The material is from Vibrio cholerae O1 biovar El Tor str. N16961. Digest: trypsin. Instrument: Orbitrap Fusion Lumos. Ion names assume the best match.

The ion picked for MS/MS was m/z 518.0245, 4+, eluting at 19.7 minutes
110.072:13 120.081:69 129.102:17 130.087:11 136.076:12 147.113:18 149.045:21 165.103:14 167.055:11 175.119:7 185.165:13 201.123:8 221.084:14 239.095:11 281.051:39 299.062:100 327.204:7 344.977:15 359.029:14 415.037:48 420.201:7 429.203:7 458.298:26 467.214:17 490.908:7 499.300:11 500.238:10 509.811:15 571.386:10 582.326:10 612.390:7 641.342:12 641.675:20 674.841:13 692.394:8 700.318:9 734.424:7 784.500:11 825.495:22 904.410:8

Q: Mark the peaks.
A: y(1)+ = 147.113, y(4)+ = 458.298, y(5)+ = 571.386, y(7)+ = 784.500, y(9)++ = 509.811, y(12)++ = 692.394, y(16)+++ = 641.342, b(10)+++ = 429.203, b(11)++ = 700.318, b(11)+++ = 467.214, b(12)+++ = 500.238, y(1)-H2O+ = 129.102, y(1)-NH3+ = 130.087, b(7)-H2O+ = 904.410, NVL internal = 327.204, Imm-H = 110.072, Imm-F = 120.081, y(16)+++ iso1 = 641.675

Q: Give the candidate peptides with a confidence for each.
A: {"FC[+57.0215]QHLHVEPHNVLPTLK": "firm"}

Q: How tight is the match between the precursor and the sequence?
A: theoretical_mz=518.0242; error=+0.6 ppm.

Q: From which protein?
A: HTH cro/C1-type domain-containing protein (VC_A0271, Q9KMP9), residues 58 to 74.